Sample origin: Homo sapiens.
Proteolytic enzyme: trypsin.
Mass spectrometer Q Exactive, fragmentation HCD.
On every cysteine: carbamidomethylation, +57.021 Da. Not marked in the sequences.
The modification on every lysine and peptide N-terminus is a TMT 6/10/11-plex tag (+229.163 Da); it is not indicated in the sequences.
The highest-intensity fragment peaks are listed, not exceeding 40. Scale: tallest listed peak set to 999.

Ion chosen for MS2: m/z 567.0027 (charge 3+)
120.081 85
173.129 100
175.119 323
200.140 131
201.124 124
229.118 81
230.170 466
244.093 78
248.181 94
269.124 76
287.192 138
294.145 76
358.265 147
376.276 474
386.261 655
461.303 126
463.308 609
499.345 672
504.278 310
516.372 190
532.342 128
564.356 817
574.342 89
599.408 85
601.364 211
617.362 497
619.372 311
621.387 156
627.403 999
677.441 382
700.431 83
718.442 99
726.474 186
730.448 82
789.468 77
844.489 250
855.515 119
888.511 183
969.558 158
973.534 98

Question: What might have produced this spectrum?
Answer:
1. GVLQVENILSLER [almost certain, 99%]

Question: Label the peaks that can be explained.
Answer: y1 = 175.119; y4 = 504.278; y5 = 617.362; y6 = 730.448; y7 = 844.489; y8 = 973.534; b1 = 287.192; b2 = 386.261; b3 = 499.345; b4 = 627.403; b5 = 726.474; b6 = 855.515; b7 = 969.558; a2 = 358.265; a4 = 599.408; int LS-CO = 173.129; int LS = 201.124; int VE = 229.118; int EN = 244.093; cleaved tag = 230.170

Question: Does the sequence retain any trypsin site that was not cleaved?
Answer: No missed sites.

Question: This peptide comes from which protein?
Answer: Kinesin-like protein KIF13A (KIF13A, Q9H1H9), residues 1349 to 1361.

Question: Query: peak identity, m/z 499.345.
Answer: That's b3 at m/z 499.345, in other words the first 3 residues (GVL), charge 1+.